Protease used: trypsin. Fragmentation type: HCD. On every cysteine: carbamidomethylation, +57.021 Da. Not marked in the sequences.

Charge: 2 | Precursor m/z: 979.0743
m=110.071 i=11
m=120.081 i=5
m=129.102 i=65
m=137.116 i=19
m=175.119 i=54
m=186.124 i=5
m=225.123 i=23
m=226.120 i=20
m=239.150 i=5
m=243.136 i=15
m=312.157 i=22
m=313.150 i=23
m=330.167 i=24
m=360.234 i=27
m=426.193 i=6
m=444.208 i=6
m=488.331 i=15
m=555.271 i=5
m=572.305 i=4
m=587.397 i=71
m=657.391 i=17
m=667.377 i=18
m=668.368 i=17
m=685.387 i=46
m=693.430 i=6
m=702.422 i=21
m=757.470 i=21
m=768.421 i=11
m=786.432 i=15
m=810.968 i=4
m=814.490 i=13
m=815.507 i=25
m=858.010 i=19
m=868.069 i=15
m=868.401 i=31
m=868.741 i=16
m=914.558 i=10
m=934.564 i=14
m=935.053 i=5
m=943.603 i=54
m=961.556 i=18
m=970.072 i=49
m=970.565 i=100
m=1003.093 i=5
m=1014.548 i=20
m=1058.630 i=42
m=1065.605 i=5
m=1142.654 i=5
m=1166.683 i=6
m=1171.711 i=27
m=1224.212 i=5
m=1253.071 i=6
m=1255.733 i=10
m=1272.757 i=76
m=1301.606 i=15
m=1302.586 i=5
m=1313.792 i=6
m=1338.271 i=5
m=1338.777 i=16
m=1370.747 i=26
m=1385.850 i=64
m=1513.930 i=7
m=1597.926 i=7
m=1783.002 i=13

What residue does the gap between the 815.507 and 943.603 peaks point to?
The step is 128.096; lysine (K) has residue mass 128.095 and matches it.

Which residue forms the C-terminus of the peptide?
The residue is arginine (R).

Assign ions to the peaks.
175.12 is y1, 186.12 is int(KG), 225.12 is b2-H2O, 243.14 is b2, 312.16 is b3-H2O, 330.17 is b3, 360.23 is y3, 426.19 is b4-H2O, 444.21 is b4, 488.33 is y4, 555.27 is b5-NH3, 572.31 is b5, 587.40 is y5, 657.39 is a6, 667.38 is b6-H2O, 668.37 is b6-NH3, 685.39 is b6, 693.43 is y12++, 702.42 is y6, 757.47 is y13++, 768.42 is b7-H2O, 786.43 is b7, 814.49 is y14++, 815.51 is y7, 858.01 is y15++, 914.56 is y16++, 943.60 is y8, 970.07 is precursor-H2O++, 970.57 is precursor-NH3++, 1014.55 is b9, 1058.63 is y9, 1142.65 is b10, 1171.71 is y10, 1255.73 is b11, 1272.76 is y11, 1370.75 is b12, 1385.85 is y12, 1513.93 is y13, 1597.93 is b14, 1783.00 is b16

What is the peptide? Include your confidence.
[+42.0106]-SLSNKLTLDKLDVKGKR
Conf.: 0.99
Close rivals: none

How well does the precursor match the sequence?
Referenced to the computed m/z of 979.0757, the error is -1.4 ppm.

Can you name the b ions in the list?
b2, b3, b4, b5, b6, b7, b9, b10, b11, b12, b14 and b16.

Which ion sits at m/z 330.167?
m/z 330.167 corresponds to b3, i.e. the first 3 residues (SLS), charge 1+.

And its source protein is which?
Phosphoglycerate kinase 1 (PGK1, P00558), residues 2 to 18.